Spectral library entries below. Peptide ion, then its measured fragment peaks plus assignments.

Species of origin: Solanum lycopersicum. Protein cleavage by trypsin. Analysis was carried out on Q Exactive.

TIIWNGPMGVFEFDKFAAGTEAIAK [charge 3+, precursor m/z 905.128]
- 120.081/7 <immonium F>
- 129.102/14 <y1-H2O>
- 130.086/4 <y1-NH3>
- 141.102/13
- 147.113/10 <y1>
- 159.092/29 <immonium W>
- 187.144/98 <a2>
- 215.139/100 <b2>
- 218.149/20 <y2>
- 246.128/12
- 272.176/11 <IW-CO internal>
- 274.122/4
- 300.172/14 <IW internal>
- 301.131/4 <WN internal>
- 328.224/20 <b3>
- 331.234/8 <y3>
- 402.273/12 <y4>
- 414.218/9
- 539.228/5
- 689.385/11 <y7>
- 760.421/12 <y8>
- 822.916/8 <y15++>
- 831.456/12 <y9>
- 900.956/13 <y17++>
- 978.518/13 <y10>
- 1015.005/15 <y19++>
- 1043.519/26 <y20++>
- 1092.033/8 <b20++>
- 1100.541/17 <y21++>
- 1106.617/9 <y11>
- 1185.073/7 <y22-NH3++>
- 1193.584/9 <y22++>
- 1221.641/8 <y12>
- 1324.720/13
- 1325.743/4
- 1368.719/10 <y13>
- 1497.762/7 <y14>
- 1499.742/4
- 1524.800/7
- 1644.820/19 <y15>
Confidence in the match: near certain, 99%